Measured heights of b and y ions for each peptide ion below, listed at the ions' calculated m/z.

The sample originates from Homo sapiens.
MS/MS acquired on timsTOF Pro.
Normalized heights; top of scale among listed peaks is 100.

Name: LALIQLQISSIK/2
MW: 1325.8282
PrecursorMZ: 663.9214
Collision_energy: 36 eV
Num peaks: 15
298.21 29 b3
347.23 27 y3
411.30 18 b4
434.26 78 y4
539.36 38 b5
547.34 64 y5
652.44 20 b6
675.40 45 y6
780.50 46 b7
788.49 100 y7
893.58 34 b8
916.55 94 y8
1029.63 56 y9
1142.71 27 y10
1213.75 20 y11

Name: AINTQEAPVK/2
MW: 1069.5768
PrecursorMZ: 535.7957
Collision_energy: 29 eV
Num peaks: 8
343.23 64 y3
414.27 100 y4
543.31 69 y5
657.32 56 b6
671.37 58 y6
772.42 53 y7
886.46 60 y8
999.55 55 y9

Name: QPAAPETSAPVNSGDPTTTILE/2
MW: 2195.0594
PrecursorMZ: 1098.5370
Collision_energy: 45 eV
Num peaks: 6
594.29 100 b6
774.42 74 y7
853.41 86 b9
1049.53 97 b11
1250.60 27 b13
1343.67 65 y13

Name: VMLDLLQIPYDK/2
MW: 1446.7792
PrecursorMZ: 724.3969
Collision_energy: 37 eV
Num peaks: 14
262.14 58 y2
344.20 38 b3
425.20 47 y3
459.23 59 b4
522.26 100 y4
572.31 39 b5
635.34 67 y5
685.40 61 b6
763.40 29 y6
813.45 39 b7
876.48 51 y7
989.57 32 y8
1104.59 42 y9
1217.68 45 y10